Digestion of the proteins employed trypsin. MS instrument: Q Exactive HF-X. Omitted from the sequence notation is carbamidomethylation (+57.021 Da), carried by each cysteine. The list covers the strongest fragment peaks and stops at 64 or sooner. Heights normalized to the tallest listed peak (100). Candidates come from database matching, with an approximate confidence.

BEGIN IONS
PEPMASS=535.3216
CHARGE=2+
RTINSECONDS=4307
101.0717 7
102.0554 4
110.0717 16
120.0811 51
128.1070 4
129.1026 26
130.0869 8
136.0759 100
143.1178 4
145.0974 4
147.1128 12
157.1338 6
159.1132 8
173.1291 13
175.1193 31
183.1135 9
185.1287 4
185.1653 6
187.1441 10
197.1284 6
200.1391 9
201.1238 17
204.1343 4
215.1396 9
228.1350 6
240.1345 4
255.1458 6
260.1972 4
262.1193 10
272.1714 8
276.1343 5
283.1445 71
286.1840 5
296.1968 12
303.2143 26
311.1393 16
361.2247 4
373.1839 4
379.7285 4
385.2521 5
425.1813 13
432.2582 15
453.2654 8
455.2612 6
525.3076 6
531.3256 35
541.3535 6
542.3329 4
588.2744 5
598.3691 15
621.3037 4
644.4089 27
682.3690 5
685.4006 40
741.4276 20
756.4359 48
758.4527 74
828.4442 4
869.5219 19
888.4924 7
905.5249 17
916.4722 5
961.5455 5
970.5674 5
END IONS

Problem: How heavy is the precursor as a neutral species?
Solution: It comes to 1068.629 Da, via (m/z − 1.00728) × 2.

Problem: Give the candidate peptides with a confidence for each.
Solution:
1. VTIASGGVIPR (0.99)

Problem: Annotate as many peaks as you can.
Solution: 175.1193 (y1+); 272.1714 (y2+); 541.3535 (y5+); 598.3691 (y6+); 756.4359 (y8+); 869.5219 (y9+); 970.5674 (y10+); 201.1238 (b2+); 385.2521 (b4+); 685.4006 (b8+); 255.1458 (y2-NH3+); 183.1135 (b2-H2O+); 296.1968 (b3-H2O+); 173.1291 (a2+)

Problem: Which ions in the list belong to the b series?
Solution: b2, b4 and b8.

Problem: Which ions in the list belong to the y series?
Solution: y1, y2, y5, y6, y8, y9 and y10.